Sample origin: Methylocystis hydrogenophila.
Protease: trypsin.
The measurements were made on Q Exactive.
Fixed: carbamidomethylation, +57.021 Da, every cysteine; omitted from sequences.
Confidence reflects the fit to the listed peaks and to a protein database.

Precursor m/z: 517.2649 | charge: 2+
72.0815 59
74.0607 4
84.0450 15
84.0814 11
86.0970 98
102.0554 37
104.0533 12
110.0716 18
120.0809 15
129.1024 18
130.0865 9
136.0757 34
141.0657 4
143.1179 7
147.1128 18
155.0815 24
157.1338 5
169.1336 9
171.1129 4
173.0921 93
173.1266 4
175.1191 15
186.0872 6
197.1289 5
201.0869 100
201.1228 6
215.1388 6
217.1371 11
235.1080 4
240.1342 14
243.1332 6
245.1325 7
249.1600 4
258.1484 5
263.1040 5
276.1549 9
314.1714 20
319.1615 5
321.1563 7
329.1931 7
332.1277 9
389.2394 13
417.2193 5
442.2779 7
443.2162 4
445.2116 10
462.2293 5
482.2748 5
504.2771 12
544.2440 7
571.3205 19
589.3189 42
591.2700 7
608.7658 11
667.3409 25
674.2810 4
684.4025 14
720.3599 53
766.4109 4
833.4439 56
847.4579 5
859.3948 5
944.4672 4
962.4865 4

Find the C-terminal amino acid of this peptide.
Lysine, symbol K.

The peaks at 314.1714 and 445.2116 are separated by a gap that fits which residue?
The residue mass of methionine (M) is 131.0405, which matches the gap of 131.0402.

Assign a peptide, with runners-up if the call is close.
AELMAELEK, 0.99

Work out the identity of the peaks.
84.0450 → Imm-E-H2O
84.0814 → Imm-K-NH3
86.0970 → Imm-L/I
102.0554 → Imm-E
104.0533 → Imm-M
129.1024 → y1-H2O
130.0865 → y1-NH3
147.1128 → y1
173.0921 → a2
201.0869 → b2
215.1388 → internal EL-CO
217.1371 → internal LM-CO
243.1332 → internal EL
245.1325 → internal LM
258.1484 → y2-H2O
276.1549 → y2
314.1714 → b3
332.1277 → internal MAE
389.2394 → y3
417.2193 → a4
443.2162 → internal AELE
445.2116 → b4
589.3189 → y5
720.3599 → y6
833.4439 → y7
944.4672 → y8-H2O
962.4865 → y8